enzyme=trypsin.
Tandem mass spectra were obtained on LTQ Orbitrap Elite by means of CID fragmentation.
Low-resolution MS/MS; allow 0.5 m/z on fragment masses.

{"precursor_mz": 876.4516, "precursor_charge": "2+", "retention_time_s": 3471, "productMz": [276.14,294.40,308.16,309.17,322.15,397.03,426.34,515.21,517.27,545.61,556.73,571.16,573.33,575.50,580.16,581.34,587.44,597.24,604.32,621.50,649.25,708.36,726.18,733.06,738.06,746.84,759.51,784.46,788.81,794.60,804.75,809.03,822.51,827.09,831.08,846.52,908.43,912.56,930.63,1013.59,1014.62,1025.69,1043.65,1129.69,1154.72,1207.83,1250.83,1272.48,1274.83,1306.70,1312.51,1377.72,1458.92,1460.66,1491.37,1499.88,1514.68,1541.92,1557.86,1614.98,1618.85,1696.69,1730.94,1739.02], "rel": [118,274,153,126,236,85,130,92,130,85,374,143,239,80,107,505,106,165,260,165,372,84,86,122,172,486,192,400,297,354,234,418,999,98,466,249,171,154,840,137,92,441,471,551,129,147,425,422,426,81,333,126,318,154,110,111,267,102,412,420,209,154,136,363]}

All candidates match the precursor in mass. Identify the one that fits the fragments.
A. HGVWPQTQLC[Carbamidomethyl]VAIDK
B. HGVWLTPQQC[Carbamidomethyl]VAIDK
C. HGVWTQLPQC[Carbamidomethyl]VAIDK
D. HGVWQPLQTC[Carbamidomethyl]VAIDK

C; HGVWTQLPQC[Carbamidomethyl]VAIDK. Matched b and y ions stand at 10 for A, 11 for B, 14 for C and 10 for D.

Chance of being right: 0.99
Peak labels: 276.14 (b3-H2O), 294.40 (b3), 545.61 (y5), 581.34 (b5), 822.51 (b7), 912.56 (y8-H2O), 930.63 (y8), 1043.65 (y9), 1154.72 (y10-NH3), 1207.83 (b10), 1272.48 (y11), 1306.70 (b11), 1377.72 (b12), 1458.92 (y12), 1557.86 (y13), 1614.98 (y14)